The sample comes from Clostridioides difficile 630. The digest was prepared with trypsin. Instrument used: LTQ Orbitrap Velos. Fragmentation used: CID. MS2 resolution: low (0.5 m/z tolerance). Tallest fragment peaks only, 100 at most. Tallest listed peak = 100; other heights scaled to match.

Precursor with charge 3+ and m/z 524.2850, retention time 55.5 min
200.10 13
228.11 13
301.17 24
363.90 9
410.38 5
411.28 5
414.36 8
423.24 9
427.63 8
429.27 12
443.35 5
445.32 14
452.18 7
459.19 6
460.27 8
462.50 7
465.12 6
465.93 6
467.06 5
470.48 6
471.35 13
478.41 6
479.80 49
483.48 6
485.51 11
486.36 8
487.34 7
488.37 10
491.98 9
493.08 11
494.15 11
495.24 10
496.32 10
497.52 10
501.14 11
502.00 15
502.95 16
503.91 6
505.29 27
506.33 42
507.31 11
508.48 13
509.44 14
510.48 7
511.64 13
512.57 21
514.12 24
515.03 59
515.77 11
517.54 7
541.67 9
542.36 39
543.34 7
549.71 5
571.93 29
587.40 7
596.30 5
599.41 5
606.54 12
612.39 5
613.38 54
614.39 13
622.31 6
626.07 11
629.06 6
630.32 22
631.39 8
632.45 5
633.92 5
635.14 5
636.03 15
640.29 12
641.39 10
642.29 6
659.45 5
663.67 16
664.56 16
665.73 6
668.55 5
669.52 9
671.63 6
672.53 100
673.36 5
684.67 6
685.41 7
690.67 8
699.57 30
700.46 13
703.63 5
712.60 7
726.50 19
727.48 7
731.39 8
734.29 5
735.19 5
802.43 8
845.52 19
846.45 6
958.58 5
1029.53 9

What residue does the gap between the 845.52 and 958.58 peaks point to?
The gap is 113.06, which matches leucine or isoleucine (L/I), residue mass 113.08.

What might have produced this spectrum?
NISSEVSQLAIQGPK
Chance of being right: 99%
Also possible: nothing close

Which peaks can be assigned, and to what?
{"200.10": "a2", "228.11": "b2", "301.17": "y3", "363.90": "y7²⁺", "423.24": "b8²⁺", "429.27": "y4", "479.80": "b9²⁺", "506.33": "b10-H2O²⁺", "515.03": "b10²⁺", "542.36": "y5", "543.34": "y5+i", "571.93": "b11²⁺", "612.39": "b6-H2O", "613.38": "y6", "614.39": "y6+i", "629.06": "y12²⁺", "630.32": "b6", "631.39": "b6+i", "636.03": "b12²⁺", "672.53": "y13²⁺", "726.50": "y7", "727.48": "y7+i", "845.52": "b8", "846.45": "b8+i", "958.58": "b9", "1029.53": "b10"}

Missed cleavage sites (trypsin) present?
The peptide contains none.

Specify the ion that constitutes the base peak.
That peak, m/z 672.53, is y13²⁺: the last 13 residues (SSEVSQLAIQGPK), charge 2+.